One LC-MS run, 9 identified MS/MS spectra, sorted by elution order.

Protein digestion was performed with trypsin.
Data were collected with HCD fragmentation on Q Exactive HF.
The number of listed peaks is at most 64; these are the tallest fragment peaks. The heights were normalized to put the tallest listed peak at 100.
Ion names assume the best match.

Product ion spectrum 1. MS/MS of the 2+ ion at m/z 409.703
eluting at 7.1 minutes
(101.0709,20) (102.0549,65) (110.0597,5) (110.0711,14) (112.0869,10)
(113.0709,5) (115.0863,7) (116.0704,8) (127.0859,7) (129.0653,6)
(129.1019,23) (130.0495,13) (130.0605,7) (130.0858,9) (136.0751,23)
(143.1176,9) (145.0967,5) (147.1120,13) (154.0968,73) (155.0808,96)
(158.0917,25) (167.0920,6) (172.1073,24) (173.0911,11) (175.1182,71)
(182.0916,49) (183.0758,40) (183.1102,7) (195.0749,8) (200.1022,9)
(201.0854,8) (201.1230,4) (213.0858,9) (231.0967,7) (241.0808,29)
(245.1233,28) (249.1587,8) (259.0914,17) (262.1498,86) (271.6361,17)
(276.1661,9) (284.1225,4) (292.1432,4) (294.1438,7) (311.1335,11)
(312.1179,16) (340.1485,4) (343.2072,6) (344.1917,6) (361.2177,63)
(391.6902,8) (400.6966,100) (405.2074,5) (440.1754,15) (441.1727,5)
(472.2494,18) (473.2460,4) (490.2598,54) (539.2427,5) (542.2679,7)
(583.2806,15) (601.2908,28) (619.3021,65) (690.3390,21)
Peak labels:
y1 +R: 175.1182
y2 +S: 262.1498
y3 +V: 361.2177
y4 +E: 490.2598
y5 +E: 619.3021
y6 +A: 690.3390
b2 +QA: 200.1022
y1-NH3: 158.0917
y2-NH3: 245.1233
y3-H2O: 343.2072
y3-NH3: 344.1917
y4-H2O: 472.2494
y5-H2O: 601.2908
b2-H2O: 182.0916
b2-NH3: 183.0758
b3-H2O: 311.1335
b3-NH3: 312.1179
b4-H2O: 440.1754
b5-H2O: 539.2427
a1: 101.0709
a2: 172.1073
precursor-H2O++: 400.6966
internal AE-CO: 173.0911
internal AE: 201.0854
internal EE-CO: 231.0967
internal EE-H2O: 241.0808
internal EE: 259.0914
immonium E: 102.0549
immonium R-NH3: 112.0869
ID: QAEEVSR
Match confidence: 0.99
Neutral mass: 817.391 Da | Order not fixed by the main ion series: none

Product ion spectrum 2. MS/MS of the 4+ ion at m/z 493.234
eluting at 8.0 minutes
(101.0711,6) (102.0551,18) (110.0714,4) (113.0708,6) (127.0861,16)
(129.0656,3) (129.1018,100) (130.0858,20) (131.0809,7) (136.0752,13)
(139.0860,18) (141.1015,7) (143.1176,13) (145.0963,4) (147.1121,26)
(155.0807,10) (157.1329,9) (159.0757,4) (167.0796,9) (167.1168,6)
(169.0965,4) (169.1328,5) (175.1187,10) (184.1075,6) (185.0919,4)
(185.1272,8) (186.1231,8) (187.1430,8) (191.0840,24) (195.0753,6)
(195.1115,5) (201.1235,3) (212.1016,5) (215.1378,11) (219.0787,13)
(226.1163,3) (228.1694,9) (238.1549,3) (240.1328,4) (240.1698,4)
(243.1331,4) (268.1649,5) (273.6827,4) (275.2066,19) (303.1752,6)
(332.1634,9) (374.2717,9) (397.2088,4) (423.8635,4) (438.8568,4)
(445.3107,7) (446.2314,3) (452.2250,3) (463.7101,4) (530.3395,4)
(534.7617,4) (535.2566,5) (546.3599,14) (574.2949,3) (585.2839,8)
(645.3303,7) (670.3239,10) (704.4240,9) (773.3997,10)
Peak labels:
y1 +K: 147.1121
y2 +K: 275.2066
y3 +V: 374.2717
y4 +A: 445.3107
y5 +T: 546.3599
y5++: 273.6827
y7 +GT: 704.4240
b2 +M[Oxidation]A: 219.0787
b3 +L: 332.1634
y1-H2O: 129.1018
y1-NH3: 130.0858
b2-CH4SO: 155.0807
b3-CH4SO: 268.1649
b4-CH4SO: 397.2088
a2: 191.0840
immonium E: 102.0551
ID: M[Oxidation]ALEGKDDNEM[Oxidation]GTTAVKK
Match confidence: 0.90
Neutral mass: 1968.907 Da | Order not fixed by the main ion series: M1-A2, E4-M11, G12-T13

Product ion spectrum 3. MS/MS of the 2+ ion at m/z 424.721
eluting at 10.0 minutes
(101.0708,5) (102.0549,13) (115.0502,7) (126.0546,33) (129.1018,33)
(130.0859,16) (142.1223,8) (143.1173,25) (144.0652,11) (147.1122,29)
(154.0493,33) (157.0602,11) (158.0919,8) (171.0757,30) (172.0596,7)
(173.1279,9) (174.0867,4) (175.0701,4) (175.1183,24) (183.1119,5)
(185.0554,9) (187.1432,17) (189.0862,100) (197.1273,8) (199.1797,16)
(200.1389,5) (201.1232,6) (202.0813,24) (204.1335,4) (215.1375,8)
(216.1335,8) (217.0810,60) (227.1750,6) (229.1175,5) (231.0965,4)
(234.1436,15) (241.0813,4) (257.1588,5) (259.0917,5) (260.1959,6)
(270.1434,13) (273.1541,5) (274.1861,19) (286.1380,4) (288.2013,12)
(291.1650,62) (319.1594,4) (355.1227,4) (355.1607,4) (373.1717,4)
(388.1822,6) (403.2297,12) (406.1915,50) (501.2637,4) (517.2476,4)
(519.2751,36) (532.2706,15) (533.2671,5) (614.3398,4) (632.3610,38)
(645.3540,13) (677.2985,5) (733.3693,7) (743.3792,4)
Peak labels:
y1 +K: 147.1122
y2 +S: 234.1436
y3 +G: 291.1650
y4 +D: 406.1915
y5 +I: 519.2751
y6 +I: 632.3610
b2 +SE: 217.0810
y1-H2O: 129.1018
y1-NH3: 130.0859
y2-H2O: 216.1335
y3-H2O: 273.1541
y4-H2O: 388.1822
y5-H2O: 501.2637
a2: 189.0862
internal II-CO: 199.1797
internal ID-CO: 201.1232
internal II: 227.1750
internal ID: 229.1175
internal IDG: 286.1380
internal IDGS: 373.1717
immonium E: 102.0549
ID: SEIIDGSK
Match confidence: 0.99
Neutral mass: 847.427 Da | Order not fixed by the main ion series: S1-E2

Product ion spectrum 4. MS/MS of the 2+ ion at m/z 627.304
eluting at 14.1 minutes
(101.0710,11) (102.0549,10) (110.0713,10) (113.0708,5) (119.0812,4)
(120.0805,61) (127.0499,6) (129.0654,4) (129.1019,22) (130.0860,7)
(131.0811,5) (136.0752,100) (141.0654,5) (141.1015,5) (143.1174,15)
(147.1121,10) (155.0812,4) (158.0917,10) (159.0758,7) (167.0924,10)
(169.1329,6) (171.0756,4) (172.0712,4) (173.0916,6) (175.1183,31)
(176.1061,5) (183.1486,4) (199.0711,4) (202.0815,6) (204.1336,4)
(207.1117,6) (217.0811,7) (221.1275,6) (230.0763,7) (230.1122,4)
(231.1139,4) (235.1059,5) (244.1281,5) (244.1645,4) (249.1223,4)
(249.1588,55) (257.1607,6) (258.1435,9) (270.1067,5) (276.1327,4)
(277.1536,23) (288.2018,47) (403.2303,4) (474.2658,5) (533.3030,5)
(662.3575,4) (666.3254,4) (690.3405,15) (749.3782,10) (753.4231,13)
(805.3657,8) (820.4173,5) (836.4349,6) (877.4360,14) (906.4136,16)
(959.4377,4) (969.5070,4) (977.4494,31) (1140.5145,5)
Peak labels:
y1 +R: 175.1183
y2 +L: 288.2018
y3 +D: 403.2303
y4 +A: 474.2658
y6 +SE: 690.3405
y7 +D: 805.3657
y8 +T: 906.4136
y9 +A: 977.4494
y10 +Y: 1140.5145
b2 +LY: 277.1536
y1-NH3: 158.0917
y9-H2O: 959.4377
a2: 249.1588
internal AT-H2O: 155.0812
internal AT: 173.0916
internal TD-H2O: 199.0711
internal YA-CO: 207.1117
internal TD: 217.0811
internal YA: 235.1059
immonium E: 102.0549
immonium Y: 136.0752
ID: LYATDSEADLR
Match confidence: 0.99
Neutral mass: 1252.593 Da | Order not fixed by the main ion series: S6-E7

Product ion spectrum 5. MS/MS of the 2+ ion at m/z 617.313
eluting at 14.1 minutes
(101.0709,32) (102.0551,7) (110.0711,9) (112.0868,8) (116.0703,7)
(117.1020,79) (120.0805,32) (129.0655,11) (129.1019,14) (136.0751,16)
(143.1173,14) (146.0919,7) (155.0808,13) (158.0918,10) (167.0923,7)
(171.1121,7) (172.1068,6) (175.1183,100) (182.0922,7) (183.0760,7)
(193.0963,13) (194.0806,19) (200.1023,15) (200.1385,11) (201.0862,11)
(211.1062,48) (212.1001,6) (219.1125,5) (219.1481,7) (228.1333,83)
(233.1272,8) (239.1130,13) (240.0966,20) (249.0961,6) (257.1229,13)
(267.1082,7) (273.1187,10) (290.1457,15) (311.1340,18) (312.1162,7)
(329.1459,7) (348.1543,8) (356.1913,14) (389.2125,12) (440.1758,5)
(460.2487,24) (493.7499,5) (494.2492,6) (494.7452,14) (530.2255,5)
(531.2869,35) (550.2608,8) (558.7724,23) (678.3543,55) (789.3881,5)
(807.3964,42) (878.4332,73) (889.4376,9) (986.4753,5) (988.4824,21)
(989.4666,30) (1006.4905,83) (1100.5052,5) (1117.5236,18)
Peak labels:
y1 +R: 175.1183
y2 +D: 290.1457
y3 +V: 389.2125
y4 +A: 460.2487
y5 +A: 531.2869
y6 +F: 678.3543
y7 +E: 807.3964
y8 +A: 878.4332
y9 +Q: 1006.4905
b2 +VQ: 228.1333
b3 +Q: 356.1913
y1-NH3: 158.0918
y2-NH3: 273.1187
y7-H2O: 789.3881
y9-H2O: 988.4824
y9-NH3: 989.4666
y9-H2O++: 494.7452
y10-NH3: 1117.5236
y10-H2O++: 558.7724
b2-NH3: 211.1062
a2: 200.1385
internal AV-CO: 143.1173
internal AV: 171.1121
internal QA-CO: 172.1068
internal AE-H2O: 183.0760
internal QA: 200.1023
internal AE: 201.0862
internal FA: 219.1125
internal QQ: 257.1229
internal QAE-H2O: 311.1340
internal QAE: 329.1459
internal AEF: 348.1543
immonium Q: 101.0709
immonium E: 102.0551
immonium R-NH3: 112.0868
immonium F: 120.0805
ID: VQQAEFAAVDR
Match confidence: 0.99
Neutral mass: 1232.611 Da | Order not fixed by the main ion series: V1-Q2

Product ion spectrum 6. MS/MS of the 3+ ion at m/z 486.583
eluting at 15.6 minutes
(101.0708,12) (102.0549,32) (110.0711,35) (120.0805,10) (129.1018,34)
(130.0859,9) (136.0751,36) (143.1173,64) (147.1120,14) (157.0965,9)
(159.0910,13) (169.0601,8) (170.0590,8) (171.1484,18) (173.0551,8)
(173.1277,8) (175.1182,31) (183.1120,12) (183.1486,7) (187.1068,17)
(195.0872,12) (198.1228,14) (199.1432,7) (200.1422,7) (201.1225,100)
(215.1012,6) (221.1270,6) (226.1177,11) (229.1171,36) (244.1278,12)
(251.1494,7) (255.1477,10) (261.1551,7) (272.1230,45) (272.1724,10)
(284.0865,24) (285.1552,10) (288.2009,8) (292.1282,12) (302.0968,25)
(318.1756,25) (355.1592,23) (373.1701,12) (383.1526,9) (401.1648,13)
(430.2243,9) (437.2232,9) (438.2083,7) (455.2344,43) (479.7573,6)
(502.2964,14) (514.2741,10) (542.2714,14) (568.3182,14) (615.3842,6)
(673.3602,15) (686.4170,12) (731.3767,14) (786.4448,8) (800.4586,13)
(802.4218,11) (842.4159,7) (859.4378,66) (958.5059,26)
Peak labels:
y1 +K: 147.1120
y2 +N: 261.1551
y3 +G: 318.1756
y4 +H: 455.2344
y5 +L: 568.3182
y6 +Y: 731.3767
y7 +A: 802.4218
y8 +G: 859.4378
y8++: 430.2243
y9 +V: 958.5059
y9++: 479.7573
b2 +VE: 229.1171
b4 +GD: 401.1648
y1-H2O: 129.1018
y1-NH3: 130.0859
y2-NH3: 244.1278
y4-H2O: 437.2232
y4-NH3: 438.2083
y8-NH3: 842.4159
b4-H2O: 383.1526
a2: 201.1225
a4: 373.1701
internal VG: 157.0965
internal VV-CO: 171.1484
internal GD: 173.0551
internal DV-CO: 187.1068
internal HG: 195.0872
internal VV: 199.1432
internal DV: 215.1012
internal LH: 251.1494
internal GDV: 272.1230
internal EGD-H2O: 284.0865
internal GAY: 292.1282
internal EGD: 302.0968
immonium E: 102.0549
immonium H: 110.0711
immonium Y: 136.0751
ID: VEGDVVGAYLHGNK
Match confidence: 0.99
Neutral mass: 1456.727 Da | Order not fixed by the main ion series: V1-E2, G3-D4

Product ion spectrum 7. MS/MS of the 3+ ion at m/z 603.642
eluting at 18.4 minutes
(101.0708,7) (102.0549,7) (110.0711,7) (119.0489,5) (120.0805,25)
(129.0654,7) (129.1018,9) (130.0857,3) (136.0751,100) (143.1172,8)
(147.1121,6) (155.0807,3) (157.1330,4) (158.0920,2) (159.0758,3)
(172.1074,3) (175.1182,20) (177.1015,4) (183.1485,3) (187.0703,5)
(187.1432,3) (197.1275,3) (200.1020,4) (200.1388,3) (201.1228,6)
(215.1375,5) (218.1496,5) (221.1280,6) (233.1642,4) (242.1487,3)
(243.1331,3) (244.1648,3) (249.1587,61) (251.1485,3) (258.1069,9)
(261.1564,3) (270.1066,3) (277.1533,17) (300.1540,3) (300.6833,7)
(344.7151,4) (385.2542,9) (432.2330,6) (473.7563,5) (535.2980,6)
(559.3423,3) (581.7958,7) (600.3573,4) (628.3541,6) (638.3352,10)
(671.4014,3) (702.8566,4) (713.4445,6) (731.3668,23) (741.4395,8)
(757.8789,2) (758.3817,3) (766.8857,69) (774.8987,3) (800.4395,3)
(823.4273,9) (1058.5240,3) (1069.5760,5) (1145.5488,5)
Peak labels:
y1 +R: 175.1182
y3 +PL: 385.2542
y5++ +FR: 344.7151
y7++ +EE: 473.7563
y9++ +SE: 581.7958
y10++ +L: 638.3352
y11++ +E: 702.8566
y12++ +G: 731.3668
y13++ +A: 766.8857
y14++ +L: 823.4273
b2 +YL: 277.1533
y1-NH3: 158.0920
y5-NH3: 671.4014
y6-NH3: 800.4395
y8-NH3: 1058.5240
y9-NH3: 1145.5488
y13-H2O++: 757.8789
a2: 249.1587
internal AG-CO: 101.0708
internal AG: 129.0654
internal GE-CO: 159.0758
internal GE: 187.0703
internal LS: 201.1228
internal EL-CO: 215.1375
internal LAG: 242.1487
internal EL: 243.1331
internal AGE: 258.1069
internal GEL: 300.1540
immonium E: 102.0549
immonium F: 120.0805
immonium Y: 136.0751
y13-H2O++ isotope: 758.3817
ID: YLAGELSEEEFRPLR
Match confidence: 0.99
Neutral mass: 1807.904 Da | Order not fixed by the main ion series: S7-E8, F11-R12, P13-L14

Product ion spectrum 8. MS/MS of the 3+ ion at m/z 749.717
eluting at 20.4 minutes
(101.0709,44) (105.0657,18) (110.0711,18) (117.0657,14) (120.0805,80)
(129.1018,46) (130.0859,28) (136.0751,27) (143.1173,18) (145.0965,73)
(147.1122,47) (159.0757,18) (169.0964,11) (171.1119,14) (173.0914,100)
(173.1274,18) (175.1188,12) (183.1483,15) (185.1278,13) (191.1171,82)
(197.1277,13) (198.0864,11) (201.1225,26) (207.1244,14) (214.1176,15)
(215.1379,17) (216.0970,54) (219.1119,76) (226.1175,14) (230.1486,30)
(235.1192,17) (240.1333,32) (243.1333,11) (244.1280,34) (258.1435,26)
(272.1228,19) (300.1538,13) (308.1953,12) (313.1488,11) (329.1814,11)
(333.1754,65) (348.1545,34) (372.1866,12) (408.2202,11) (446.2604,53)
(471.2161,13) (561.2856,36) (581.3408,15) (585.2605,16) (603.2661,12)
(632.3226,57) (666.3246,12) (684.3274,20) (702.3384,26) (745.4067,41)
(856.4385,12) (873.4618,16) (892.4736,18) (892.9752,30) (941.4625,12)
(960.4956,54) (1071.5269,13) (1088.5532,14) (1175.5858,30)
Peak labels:
y1 +K: 147.1122
y3 +GE: 333.1754
y4 +I: 446.2604
y5 +D: 561.2856
y6 +A: 632.3226
y7 +L: 745.4067
y8 +Q: 873.4618
y9 +S: 960.4956
y10 +Q: 1088.5532
y11 +S: 1175.5858
b2 +TA: 173.0914
b3 +A: 244.1280
b8: 603.2661
b9 +V: 702.3384
y1-H2O: 129.1018
y1-NH3: 130.0859
y2-H2O: 258.1435
y8-NH3: 856.4385
y10-NH3: 1071.5269
b3-H2O: 226.1175
b4-H2O: 313.1488
b6-H2O: 471.2161
b8-H2O: 585.2605
b9-H2O: 684.3274
b12-H2O: 941.4625
a2: 145.0965
internal IG-CO: 143.1173
internal AS: 159.0757
internal IG: 171.1119
internal SL-CO: 173.1274
internal LA: 185.1278
internal SQ-H2O: 198.0864
internal SL: 201.1225
internal GGV: 214.1176
internal SQ: 216.0970
internal LAD: 300.1538
internal LSQ: 329.1814
immonium Q: 101.0709
ID: TAASSAGGVIGSLSQSQLADIGEK
Match confidence: 0.99
Neutral mass: 2246.129 Da | Order not fixed by the main ion series: T1-A2, S4-G8, I10-L13, G22-E23

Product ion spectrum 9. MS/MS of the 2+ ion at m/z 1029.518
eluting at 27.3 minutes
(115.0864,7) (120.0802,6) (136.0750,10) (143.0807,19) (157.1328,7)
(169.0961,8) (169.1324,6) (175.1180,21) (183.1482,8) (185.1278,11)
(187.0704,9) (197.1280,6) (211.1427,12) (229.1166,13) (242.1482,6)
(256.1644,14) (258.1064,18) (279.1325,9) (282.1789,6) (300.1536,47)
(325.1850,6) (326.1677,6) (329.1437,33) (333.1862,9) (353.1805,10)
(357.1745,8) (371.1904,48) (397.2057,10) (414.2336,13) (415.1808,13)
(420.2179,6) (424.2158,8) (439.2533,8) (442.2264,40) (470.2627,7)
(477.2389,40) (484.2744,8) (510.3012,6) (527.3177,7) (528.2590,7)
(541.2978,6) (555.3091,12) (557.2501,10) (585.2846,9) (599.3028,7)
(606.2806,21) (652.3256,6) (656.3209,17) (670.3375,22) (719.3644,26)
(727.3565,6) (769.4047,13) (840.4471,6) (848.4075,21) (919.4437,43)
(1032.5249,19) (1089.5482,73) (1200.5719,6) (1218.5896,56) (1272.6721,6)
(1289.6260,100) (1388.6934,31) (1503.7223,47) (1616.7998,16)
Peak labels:
y1 +R: 175.1180
y3 +SA: 333.1862
y4 +S: 420.2179
y5 +G: 477.2389
y6 +E: 606.2806
y7 +L: 719.3644
y8 +E: 848.4075
y9 +A: 919.4437
y10 +L: 1032.5249
y11 +G: 1089.5482
y12 +E: 1218.5896
y13 +A: 1289.6260
y14 +V: 1388.6934
y15 +D: 1503.7223
y16 +L: 1616.7998
b2 +AA: 143.0807
b3 +L: 256.1644
b4 +D: 371.1904
b5 +A: 442.2264
b6 +L: 555.3091
b7 +D: 670.3375
b8 +V: 769.4047
b9 +A: 840.4471
y12-H2O: 1200.5719
b4-H2O: 353.1805
b5-H2O: 424.2158
b7-H2O: 652.3256
a2: 115.0864
a5: 414.2336
a6: 527.3177
internal AL-CO: 157.1328
internal AL: 185.1278
internal DA: 187.0704
internal LD: 229.1166
internal GLA: 242.1482
internal AEG: 258.1064
internal ALD: 300.1536
internal VAEG: 357.1745
internal DALD: 415.1808
ID: AALDALDVAEGLAELEGSSAR
Match confidence: 0.99
Neutral mass: 2057.021 Da | Order not fixed by the main ion series: S19-A20